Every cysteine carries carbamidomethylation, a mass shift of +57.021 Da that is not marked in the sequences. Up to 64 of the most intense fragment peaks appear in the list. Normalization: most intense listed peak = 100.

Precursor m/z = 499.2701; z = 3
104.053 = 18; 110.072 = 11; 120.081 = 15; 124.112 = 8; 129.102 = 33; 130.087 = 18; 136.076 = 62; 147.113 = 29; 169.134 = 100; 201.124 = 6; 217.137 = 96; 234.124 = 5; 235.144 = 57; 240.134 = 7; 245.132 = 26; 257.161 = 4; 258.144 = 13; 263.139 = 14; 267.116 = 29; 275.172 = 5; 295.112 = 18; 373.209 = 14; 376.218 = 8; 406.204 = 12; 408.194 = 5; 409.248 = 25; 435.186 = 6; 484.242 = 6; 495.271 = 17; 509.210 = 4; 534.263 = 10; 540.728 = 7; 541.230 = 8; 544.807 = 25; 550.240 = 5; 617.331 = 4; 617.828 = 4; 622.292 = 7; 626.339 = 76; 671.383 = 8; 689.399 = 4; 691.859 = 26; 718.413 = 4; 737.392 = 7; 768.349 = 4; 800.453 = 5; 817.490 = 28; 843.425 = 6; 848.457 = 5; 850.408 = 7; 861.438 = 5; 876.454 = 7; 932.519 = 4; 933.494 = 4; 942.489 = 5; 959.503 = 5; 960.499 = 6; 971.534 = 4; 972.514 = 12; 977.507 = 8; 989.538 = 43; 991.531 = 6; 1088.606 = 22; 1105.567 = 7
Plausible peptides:
* IMYVGDVRSVTQK - 99%
Mods: none
Chemical formula: C65H110N18O20S
Error: +1.3 ppm
Matched intensity: 70%
Bonds covered: 9 of 12
Neutral mass: 1494.788 Da
Order not shown by the fragments: V7-V10
Fragment matches: [(104.053, "immonium M"), (129.102, "y1-H2O"), (130.087, "y1-NH3"), (136.076, "immonium Y"), (147.113, "y1"), (201.124, "int. VT"), (217.137, "a2"), (235.144, "int. YV-CO"), (245.132, "b2"), (257.161, "y2-H2O"), (258.144, "y2-NH3"), (263.139, "int. YV"), (267.116, "int. MY-CO"), (275.172, "y2"), (295.112, "int. MY"), (376.218, "y3"), (408.194, "b3"), (409.248, "y7 2+"), (435.186, "int. YVGD"), (495.271, "y9 2+"), (544.807, "y10 2+"), (617.331, "y11-H2O 2+"), (617.828, "y11-NH3 2+"), (626.339, "y11 2+"), (691.859, "y12 2+"), (817.490, "y7"), (932.519, "y8"), (971.534, "y9-H2O"), (972.514, "y9-NH3"), (989.538, "y9"), (1088.606, "y10")]

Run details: organism=Homo sapiens. Recorded for this sample: strain: U2OS; treatment: hydroxyurea; time: 24 h; extract: His10-SUMO-2 conjugate purification (denaturing). Digestion protease: trypsin. These are HCD spectra.